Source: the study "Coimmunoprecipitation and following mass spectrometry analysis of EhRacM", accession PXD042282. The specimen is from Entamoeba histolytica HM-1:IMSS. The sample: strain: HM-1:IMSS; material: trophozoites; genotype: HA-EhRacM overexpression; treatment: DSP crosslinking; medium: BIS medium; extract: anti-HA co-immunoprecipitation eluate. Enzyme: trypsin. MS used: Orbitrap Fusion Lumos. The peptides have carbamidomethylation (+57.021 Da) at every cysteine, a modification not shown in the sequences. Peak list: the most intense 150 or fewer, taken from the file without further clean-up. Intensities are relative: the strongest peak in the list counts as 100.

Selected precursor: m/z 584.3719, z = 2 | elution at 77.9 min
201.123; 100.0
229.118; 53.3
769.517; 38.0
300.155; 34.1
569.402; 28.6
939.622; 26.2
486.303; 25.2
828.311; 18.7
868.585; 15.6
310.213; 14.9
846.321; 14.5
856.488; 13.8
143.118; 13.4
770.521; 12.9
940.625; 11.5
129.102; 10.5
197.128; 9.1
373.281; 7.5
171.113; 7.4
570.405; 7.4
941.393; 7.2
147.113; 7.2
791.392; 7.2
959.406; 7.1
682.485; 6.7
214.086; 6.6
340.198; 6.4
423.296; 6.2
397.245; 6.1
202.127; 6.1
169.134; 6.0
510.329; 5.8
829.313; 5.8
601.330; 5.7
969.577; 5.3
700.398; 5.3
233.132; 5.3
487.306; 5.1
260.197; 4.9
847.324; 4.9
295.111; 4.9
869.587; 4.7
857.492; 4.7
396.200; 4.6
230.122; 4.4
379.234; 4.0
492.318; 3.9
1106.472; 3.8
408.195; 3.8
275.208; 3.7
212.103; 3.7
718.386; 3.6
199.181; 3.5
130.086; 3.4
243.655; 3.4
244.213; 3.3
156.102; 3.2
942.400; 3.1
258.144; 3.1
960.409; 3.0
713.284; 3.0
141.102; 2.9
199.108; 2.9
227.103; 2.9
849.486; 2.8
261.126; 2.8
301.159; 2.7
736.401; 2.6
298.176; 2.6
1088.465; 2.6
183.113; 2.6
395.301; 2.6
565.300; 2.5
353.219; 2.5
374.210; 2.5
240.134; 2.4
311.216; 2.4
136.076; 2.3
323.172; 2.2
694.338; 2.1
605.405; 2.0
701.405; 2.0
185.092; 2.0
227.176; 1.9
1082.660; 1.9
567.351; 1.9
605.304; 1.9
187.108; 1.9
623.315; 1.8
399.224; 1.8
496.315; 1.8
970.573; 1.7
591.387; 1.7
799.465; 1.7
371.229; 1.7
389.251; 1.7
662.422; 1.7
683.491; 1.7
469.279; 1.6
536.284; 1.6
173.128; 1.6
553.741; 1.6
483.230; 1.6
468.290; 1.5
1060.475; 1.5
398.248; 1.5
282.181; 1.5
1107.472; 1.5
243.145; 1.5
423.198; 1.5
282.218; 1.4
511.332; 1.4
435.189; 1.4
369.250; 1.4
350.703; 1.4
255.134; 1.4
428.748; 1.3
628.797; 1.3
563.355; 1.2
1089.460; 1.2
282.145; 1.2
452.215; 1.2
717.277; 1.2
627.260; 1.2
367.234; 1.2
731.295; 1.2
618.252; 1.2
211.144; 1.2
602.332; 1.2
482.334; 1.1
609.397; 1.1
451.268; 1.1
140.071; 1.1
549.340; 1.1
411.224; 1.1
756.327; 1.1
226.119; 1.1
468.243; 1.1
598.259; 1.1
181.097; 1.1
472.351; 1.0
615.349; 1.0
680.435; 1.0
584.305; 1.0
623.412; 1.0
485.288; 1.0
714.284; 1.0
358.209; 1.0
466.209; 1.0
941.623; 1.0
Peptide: DIAVSLPVIIK [0.99]
Elemental formula: C55H98N12O15; Calculated monoisotopic mass: 1166.7275 Da; Precursor mass error: +1.5 ppm; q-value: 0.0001; Protein: Dipeptidyl-peptidase, putative (EHI_182720, C4LV53); Precursor neutral mass: 1166.729 Da; Stretches of unproven order: D1-I2
Ions assigned: 129.102 y1-H2O, 130.086 y1-NH3, 143.118 int AV-CO, 147.113 y1, 169.134 int PV-CO, 171.113 int AV, 187.108 int VS, 197.128 int PV, 199.181 int II-CO, 201.123 a2, 202.127 a2 iso1, 211.144 int LP, 227.176 int II, 229.118 b2, 230.122 b2 iso1, 240.134 int AVS-H2O, 258.144 int AVS, 260.197 y2, 282.145 b3-H2O, 298.176 int SLP, 300.155 b3, 301.159 b3 iso1, 310.213 int LPV, 311.216 int LPV iso1, 371.229 a4, 373.281 y3, 397.245 int VSLP, 398.248 int VSLP iso1, 399.224 b4, 423.296 int LPVI, 468.243 b5-H2O, 472.351 y4, 569.402 y5, 570.405 y5 iso1, 682.485 y6, 683.491 y6 iso1, 769.517 y7, 770.521 y7 iso1, 868.585 y8, 869.587 y8 iso1, 939.622 y9, 940.625 y9 iso1, 941.623 y9 iso2